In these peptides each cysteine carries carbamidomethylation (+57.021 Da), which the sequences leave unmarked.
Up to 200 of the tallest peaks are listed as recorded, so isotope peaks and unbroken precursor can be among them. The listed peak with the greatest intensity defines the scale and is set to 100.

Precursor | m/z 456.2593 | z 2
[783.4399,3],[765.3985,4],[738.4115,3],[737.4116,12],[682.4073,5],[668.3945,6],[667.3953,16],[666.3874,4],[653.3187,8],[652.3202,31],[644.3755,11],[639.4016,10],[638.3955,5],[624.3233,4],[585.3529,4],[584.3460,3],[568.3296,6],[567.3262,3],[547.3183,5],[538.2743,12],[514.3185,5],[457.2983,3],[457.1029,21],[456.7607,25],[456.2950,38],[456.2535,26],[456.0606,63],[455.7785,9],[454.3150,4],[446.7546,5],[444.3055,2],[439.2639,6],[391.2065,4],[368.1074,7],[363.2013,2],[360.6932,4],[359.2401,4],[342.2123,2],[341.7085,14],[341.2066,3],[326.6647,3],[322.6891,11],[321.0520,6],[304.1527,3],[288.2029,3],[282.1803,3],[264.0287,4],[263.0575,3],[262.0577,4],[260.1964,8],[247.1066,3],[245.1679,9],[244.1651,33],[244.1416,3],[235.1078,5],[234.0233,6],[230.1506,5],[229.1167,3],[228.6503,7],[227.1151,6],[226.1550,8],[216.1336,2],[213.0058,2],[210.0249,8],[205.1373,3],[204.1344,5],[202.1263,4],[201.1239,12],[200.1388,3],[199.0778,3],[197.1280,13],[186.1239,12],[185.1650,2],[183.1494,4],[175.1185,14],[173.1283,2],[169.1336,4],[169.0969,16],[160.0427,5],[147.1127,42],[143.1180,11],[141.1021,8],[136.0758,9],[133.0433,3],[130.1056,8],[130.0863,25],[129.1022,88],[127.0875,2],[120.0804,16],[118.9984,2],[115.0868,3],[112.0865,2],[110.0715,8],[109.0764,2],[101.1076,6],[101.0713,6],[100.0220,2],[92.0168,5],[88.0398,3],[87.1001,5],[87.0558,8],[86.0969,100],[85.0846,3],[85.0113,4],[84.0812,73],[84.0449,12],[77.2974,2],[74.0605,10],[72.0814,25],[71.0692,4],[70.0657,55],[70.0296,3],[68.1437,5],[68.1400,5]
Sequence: SRFFNLK - 0.95
Modified residues: none
Molecular formula: C43H66N12O10
Monoisotopic mass: 910.5025 Da
Error: +1.7 ppm
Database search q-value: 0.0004
Protein's organism: Homo sapiens
Residues the ladder does not order: S1-R2
Interpreted peaks: K-NH3 immonium (84.0812), K-NH3 immonium iso1 (85.0846), L/I immonium (86.0969), N immonium (87.0558), L/I immonium iso1 (87.1001), K immonium (101.1076), R-NH3 immonium (112.0865), F immonium (120.0804), y1-H2O+ (129.1022), y1-NH3+ (130.0863), y1-H2O+ iso1 (130.1056), y1+ (147.1127), b2-NH3+ (227.1151), b2+ (244.1416), y2+ (260.1964), b5++ (326.6647), b3+ (391.2065), b4+ (538.2743), a5+ (624.3233), b5+ (652.3202), b5+ iso1 (653.3187), a6+ (737.4116), a6+ iso1 (738.4115), b6+ (765.3985)

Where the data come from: Organisms in this study: Homo sapiens and Mus musculus. The digestion used trypsin. Note that the instrument was Q Exactive.